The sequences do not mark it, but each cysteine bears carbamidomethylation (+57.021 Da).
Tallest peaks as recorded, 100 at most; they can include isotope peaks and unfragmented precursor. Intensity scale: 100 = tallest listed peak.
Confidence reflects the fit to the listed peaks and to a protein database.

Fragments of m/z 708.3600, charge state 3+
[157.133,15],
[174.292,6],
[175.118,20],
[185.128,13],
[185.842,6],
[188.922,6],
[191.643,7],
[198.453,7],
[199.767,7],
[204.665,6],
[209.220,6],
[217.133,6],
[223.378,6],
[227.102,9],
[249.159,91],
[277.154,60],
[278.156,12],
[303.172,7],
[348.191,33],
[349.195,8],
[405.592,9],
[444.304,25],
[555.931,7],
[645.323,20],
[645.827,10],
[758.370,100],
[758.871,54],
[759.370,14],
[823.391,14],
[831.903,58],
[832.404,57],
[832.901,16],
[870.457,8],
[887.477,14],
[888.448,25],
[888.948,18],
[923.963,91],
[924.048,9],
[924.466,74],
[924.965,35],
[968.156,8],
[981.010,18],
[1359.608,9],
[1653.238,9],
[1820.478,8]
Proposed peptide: YLAIFPESWEAWADLRR
Posterior probability: 99%
Chemical formula: C101H143N25O26; Calculated mass: 2122.0636 Da; Mass error: -2.6 ppm; Bonds covered: 8 of 16; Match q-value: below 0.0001; Taxon: Flavobacterium johnsoniae
Peak identities:
  157.133 internal LA-CO
  175.118 y1
  185.128 internal LA
  227.102 internal PE
  249.159 a2
  277.154 b2
  278.156 b2 iso1
  348.191 b3
  349.195 b3 iso1
  444.304 y3
  645.323 y10++
  645.827 y10++ iso1
  758.370 y12++
  758.871 y12++ iso1
  759.370 y12++ iso2
  823.391 y13-NH3++
  831.903 y13++
  832.404 y13++ iso1
  832.901 y13++ iso2
  870.457 y7-NH3
  887.477 y7
  888.448 y14++
  888.948 y14++ iso1
  923.963 y15++
  924.466 y15++ iso1
  924.965 y15++ iso2

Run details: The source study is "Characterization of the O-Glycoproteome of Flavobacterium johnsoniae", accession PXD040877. Species: Flavobacterium johnsoniae UW101. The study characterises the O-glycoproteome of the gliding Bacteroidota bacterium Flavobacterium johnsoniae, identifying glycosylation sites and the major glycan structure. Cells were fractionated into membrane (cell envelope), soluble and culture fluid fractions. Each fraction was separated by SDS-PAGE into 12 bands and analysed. The sample: strain: UW101; extract: SDS-PAGE gel bands, trypsin digest. Protease: trypsin. What were the spectra measured on? Orbitrap Fusion Lumos.